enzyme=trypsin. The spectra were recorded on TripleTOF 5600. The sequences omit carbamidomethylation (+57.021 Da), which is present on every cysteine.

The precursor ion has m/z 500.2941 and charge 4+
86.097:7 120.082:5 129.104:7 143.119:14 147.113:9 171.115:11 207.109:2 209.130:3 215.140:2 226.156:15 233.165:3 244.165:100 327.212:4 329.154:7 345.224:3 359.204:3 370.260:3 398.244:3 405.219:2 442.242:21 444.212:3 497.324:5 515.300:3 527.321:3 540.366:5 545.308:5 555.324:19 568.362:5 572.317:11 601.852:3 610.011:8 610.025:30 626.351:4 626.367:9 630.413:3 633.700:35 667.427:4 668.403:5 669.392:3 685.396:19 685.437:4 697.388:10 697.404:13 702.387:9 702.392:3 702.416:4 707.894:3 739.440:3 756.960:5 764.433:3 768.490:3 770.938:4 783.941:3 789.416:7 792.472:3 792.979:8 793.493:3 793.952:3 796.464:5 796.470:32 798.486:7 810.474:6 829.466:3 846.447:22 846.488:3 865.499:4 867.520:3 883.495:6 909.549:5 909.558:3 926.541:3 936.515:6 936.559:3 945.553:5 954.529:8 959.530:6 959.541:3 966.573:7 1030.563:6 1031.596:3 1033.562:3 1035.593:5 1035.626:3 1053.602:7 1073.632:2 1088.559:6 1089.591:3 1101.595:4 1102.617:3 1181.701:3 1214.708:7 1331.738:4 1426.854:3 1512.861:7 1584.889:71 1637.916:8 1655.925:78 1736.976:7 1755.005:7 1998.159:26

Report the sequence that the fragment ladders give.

The precursor ion (m/z 500.2941, charge 4+) has a neutral mass of 1997.147 Da.

y-ion series, C-terminus onward, starting at 19.018 (water plus a proton):
y1 147.113: +128.095 = K
y2 244.165: +97.052 = P
y4 515.300: +271.135 = a gap, perhaps D + R
y5 572.317: +57.017 = G
y6 685.396: +113.079 = L/I
y7 798.486: +113.090 = L/I
y8 945.553: +147.067 = F
y10 1089.591: +144.038 = a gap, perhaps G + S
Last y -> MH+ (whole peptide): 908.56 = a gap (residues unknown)

b-ion series, N-terminus onward, starting at 1.007 (a proton):
b2 171.115: +170.108 = a gap, perhaps A + V, or G + L/I
b? 497.324: +326.209 = a gap (residues unknown)
b? 568.362: +71.038 = A
b? 667.427: +99.065 = V
b? 796.470: +129.043 = E
b? 909.549: +113.079 = L/I
b? 966.573: +57.024 = G
b? 1053.602: +87.029 = S
b? 1426.854: +373.252 = a gap (residues unknown)
b? 1755.005: +328.151 = a gap (residues unknown)
How far from the last b ion to MH+ minus water? 225.14 = a gap, perhaps K + P

Together the steps give [170.108 Da][326.209 Da]AVELGSFLLG[271.135 Da]PK, with each open stretch written as its mass. L = Leu or Ile.

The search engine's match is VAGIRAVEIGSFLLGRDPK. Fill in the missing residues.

VA accounts for the 170.108 gap (calc. 170.106).
GIR accounts for the 326.209 gap (calc. 326.207).
RD accounts for the 271.135 gap (calc. 271.128).
Its calculated mass is 1997.142 Da, and the precursor gives 1997.147.

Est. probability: 99%
Peaks accounted for: 86.097 is imm. L/I, 120.082 is imm. F, 129.104 is y1-H2O, 143.119 is a2, 147.113 is y1, 171.115 is b2, 226.156 is y2-H2O, 244.165 is y2, 327.212 is GIR internal, 442.242 is LGRD internal, 497.324 is b5, 515.300 is y4, 540.366 is a6, 545.308 is y10++, 568.362 is b6, 572.317 is y5, 601.852 is y11++, 610.025 is y17+++, 633.700 is y18+++, 667.427 is b7, 685.396 is y6, 796.470 is b8, 798.486 is y7, 829.466 is y15++, 909.549 is b9, 926.541 is b18++, 945.553 is y8, 966.573 is b10, 1035.593 is b11-H2O, 1053.602 is b11, 1089.591 is y10, 1331.738 is y12, 1426.854 is b14, 1736.976 is b17-H2O, 1755.005 is b17, 1998.159 is precursor